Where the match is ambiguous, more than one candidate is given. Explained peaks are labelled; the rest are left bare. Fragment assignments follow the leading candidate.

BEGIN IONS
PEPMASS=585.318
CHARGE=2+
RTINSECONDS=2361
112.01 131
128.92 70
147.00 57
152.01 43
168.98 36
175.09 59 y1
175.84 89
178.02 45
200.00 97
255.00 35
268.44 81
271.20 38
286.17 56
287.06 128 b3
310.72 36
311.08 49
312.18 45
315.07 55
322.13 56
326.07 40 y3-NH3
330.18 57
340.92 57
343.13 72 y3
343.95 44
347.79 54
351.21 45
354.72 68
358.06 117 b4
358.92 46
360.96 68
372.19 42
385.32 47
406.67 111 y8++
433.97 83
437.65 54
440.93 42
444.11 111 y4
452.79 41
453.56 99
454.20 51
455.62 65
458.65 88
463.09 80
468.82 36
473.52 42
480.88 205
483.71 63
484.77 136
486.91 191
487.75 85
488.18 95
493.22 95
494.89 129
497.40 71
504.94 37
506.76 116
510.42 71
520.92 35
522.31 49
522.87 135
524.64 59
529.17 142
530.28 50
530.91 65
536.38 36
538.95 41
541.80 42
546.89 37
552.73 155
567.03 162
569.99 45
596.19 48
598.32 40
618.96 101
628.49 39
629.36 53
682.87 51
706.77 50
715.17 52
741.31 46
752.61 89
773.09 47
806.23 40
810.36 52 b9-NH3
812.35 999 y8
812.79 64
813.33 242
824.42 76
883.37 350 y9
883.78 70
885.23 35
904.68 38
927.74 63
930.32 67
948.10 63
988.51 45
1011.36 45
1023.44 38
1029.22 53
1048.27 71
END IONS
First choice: SAQAPAVTTPAR
Certainty: 99%
Alternatives: none found
Modified residues: none; Formula: C49H84N16O17; Calculated monoisotopic mass: 1168.6200 Da; Bonds covered: 5 of 11; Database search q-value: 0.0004; Neutral mass: 1168.621 Da

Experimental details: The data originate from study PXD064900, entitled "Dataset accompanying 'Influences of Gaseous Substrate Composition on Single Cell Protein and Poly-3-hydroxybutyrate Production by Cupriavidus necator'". The sample originates from Cupriavidus necator H16. Sample details: strain: H16 (ATCC 17699); material: cell pellet; medium: defined minimal medium DSM 55 modified. Protease for the digest: trypsin. MS used: Orbitrap Fusion Lumos. The fragment scans are low resolution (about ±0.5 m/z).